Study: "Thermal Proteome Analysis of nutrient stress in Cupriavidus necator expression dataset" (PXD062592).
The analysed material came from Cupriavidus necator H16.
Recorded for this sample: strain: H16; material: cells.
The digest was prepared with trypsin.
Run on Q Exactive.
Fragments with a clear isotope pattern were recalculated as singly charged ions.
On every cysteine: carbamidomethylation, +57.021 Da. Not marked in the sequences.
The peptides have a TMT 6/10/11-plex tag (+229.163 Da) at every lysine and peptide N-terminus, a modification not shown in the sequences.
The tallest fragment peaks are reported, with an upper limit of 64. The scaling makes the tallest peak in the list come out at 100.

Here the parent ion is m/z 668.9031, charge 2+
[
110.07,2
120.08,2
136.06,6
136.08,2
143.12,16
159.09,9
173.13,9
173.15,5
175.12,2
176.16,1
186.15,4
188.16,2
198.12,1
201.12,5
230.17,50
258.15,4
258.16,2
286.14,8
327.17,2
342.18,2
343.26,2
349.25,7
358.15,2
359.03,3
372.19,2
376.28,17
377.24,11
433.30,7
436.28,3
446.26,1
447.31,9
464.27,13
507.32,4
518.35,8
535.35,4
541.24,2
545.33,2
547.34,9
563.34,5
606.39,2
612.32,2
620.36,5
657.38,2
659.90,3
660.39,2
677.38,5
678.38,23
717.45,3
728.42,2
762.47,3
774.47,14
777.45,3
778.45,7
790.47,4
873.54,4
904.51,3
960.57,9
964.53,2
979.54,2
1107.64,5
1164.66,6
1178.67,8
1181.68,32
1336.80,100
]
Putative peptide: FSVGGINGK
Match probability: 0.99
Modified residues: only the fixed ones
Chemical formula: C55[13C]8H103N13[15N]2O16
Error: +0.0 ppm
Neutral mass: 1335.792 Da
Stretches of unproven order: none
Ion assignments:
- y1, 376.28
- y2, 433.30
- y3, 547.34
- y5, 717.45
- y6, 774.47
- y7, 873.54
- y8, 960.57
- b1, 377.24
- b2, 464.27
- b3, 563.34
- b4, 620.36
- b5, 677.38
- b6, 790.47
- b7, 904.51
- b2-H2O, 446.26
- b3-H2O, 545.33
- a1, 349.25
- a2, 436.28
- a3, 535.35
- a6, 762.47
- prec-H2O^2+, 659.90
- prec-NH3^2+, 660.39
- prec, 1336.80
- imm F, 120.08
- whole tag, 230.17